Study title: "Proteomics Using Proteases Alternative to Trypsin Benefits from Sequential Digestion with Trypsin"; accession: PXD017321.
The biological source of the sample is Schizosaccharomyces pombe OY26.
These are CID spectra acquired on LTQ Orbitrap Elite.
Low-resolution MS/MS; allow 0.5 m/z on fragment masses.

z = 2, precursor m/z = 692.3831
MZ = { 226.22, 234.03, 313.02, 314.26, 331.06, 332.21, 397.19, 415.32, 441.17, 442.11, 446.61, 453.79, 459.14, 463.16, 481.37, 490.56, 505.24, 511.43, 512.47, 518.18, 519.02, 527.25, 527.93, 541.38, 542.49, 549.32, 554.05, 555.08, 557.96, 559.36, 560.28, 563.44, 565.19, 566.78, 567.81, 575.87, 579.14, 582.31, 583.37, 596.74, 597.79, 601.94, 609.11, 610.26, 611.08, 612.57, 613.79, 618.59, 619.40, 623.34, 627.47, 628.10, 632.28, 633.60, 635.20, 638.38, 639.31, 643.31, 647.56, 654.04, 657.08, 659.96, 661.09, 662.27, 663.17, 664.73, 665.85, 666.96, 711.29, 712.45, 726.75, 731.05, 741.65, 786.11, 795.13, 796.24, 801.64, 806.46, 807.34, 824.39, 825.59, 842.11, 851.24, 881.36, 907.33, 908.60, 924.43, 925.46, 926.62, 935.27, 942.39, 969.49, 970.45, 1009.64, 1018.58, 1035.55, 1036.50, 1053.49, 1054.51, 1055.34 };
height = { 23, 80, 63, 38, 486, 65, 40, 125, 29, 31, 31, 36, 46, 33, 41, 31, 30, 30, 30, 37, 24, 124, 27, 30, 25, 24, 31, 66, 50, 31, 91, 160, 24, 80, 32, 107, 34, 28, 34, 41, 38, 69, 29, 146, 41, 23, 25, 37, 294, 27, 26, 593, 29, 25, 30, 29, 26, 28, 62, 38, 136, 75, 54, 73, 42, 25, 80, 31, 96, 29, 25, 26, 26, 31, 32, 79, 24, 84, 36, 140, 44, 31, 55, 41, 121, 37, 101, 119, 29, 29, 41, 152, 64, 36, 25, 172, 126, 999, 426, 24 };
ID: EERPAKITKPSQ - 0.99
Molecular formula: C59H102N18O20
Theoretical neutral mass: 1382.7518 Da
Bond coverage: 8 of 11
Protein match: Protein gar2 (gar2, P41891)
Location: 246-257
Neutral mass: 1382.752 Da
Peptide ends: one end was not made by the enzyme
Stretches of unproven order: P4-K6, S11-Q12
Annotated peaks:
| m/z | ion |
|---|---|
| 234.03 | y2 |
| 331.06 | y3 |
| 397.19 | b3-18 |
| 441.17 | y4-18 |
| 442.11 | y4-17 |
| 459.14 | y4 |
| 527.25 | b9(2+) |
| 560.28 | y5 |
| 563.44 | y10(2+) |
| 565.19 | b5-18 |
| 575.87 | b10(2+) |
| 628.10 | y11(2+) |
| 711.29 | b6 |
| 712.45 | b6 13C |
| 806.46 | b7-18 |
| 824.39 | b7 |
| 907.33 | b8-18 |
| 925.46 | b8 |
| 926.62 | b8 13C |
| 969.49 | y9 |
| 970.45 | y9 13C |
| 1035.55 | b9-18 |
| 1053.49 | b9 |
| 1054.51 | b9 13C |